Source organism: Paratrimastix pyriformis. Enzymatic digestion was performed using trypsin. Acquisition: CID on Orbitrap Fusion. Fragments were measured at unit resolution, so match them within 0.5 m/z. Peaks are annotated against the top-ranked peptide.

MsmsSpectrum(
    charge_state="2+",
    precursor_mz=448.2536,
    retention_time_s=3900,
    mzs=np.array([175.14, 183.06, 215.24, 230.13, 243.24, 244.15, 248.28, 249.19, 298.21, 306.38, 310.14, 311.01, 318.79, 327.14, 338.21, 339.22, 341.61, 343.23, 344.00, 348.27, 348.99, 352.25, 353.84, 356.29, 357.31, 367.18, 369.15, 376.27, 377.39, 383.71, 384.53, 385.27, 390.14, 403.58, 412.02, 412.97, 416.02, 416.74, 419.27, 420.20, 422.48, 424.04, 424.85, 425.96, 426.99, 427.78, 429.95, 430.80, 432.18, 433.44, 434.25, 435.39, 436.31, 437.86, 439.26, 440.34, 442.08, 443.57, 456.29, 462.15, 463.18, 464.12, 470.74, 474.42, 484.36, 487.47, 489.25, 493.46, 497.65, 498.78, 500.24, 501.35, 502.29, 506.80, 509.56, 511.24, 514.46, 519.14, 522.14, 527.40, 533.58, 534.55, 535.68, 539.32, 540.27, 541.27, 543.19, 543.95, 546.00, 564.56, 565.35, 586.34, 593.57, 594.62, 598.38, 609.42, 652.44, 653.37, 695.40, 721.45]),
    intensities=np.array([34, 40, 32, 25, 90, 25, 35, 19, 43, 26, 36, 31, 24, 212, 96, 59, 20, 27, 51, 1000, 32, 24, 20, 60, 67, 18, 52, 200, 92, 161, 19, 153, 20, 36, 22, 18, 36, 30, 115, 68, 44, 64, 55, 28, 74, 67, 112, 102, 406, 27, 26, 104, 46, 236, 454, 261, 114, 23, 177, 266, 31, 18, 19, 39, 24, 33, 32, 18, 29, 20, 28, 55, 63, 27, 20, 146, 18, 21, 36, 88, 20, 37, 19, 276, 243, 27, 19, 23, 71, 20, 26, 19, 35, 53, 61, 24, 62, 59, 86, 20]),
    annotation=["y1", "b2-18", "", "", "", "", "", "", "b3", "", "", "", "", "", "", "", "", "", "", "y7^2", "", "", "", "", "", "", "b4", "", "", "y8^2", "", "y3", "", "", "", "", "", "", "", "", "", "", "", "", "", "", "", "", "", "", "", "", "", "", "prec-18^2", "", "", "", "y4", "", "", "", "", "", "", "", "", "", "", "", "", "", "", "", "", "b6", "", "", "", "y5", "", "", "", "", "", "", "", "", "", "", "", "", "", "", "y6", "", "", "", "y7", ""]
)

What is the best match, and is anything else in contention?
(ac)-SAPAAAPIR [high, 99%]

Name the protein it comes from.
Glyceraldehyde-3-phosphate dehydrogenase (GAPDH3, A0SNX1), residues 2 to 10.

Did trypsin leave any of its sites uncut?
No missed sites.

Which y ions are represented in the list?
y1, y3, y4, y5, y6, y7 and y8.

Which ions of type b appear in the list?
b3, b4 and b6.